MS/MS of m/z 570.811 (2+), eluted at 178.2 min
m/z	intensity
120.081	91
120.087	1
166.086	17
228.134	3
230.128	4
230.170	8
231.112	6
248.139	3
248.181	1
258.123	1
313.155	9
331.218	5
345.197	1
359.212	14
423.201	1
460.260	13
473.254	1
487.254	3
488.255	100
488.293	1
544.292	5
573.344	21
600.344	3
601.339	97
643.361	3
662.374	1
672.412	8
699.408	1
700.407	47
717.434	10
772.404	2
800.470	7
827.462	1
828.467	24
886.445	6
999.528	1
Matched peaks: 166.086 y1, 313.155 y2, 359.212 b1, 488.255 b2, 601.339 b3, 700.407 b4, 828.467 b5, 423.201 y3-H2O, 331.218 a1, 460.260 a2, 573.344 a3, 672.412 a4, 800.470 a5, 228.134 internal-VQ, 120.081 F immonium, 230.170 cleaved tag
Matches:
- [TMT6plex]-EEIVQFF: confident
PTMs: a TMT 6/10/11-plex tag on the N-terminus
Calculated mass: 1139.6066 Da
Explained intensity: 89%
Backbone bonds with an ion: 6 of 6
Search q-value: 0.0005
Measured neutral mass: 1139.607 Da

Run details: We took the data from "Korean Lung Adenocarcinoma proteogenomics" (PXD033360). This sample is of Homo sapiens origin. Sample details: material: lung tissue; clinical group: never-smoker lung adenocarcinoma without EGFR or ALK alteration; extract: tryptic peptides, high-pH reversed-phase fraction, global proteome; fraction: 9. Peptides were produced with trypsin as the protease. The instrument was Q Exactive, and the fragmentation method was HCD.